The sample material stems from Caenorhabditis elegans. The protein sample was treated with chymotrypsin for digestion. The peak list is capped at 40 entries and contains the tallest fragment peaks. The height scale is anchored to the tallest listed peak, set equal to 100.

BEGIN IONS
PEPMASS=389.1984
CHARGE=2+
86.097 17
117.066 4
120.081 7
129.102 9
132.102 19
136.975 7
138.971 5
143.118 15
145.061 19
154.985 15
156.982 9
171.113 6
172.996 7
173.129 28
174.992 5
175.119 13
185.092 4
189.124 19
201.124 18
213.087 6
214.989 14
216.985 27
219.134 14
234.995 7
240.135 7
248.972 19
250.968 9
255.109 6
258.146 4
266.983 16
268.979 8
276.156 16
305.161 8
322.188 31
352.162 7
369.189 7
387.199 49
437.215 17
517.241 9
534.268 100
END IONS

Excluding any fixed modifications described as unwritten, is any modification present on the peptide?
None to report.

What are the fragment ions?
322.19 (y2 +RF), 437.22 (y3 +D), 534.27 (y4 +P), 145.06 (b2 +SG), 305.16 (y2-17), 517.24 (y4-17), 117.07 (a2), 369.19 (internal-PDR), 120.08 (imm(F))

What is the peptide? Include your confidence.
SGVPDRF
Est. probability: 0.95
Competing matches: none found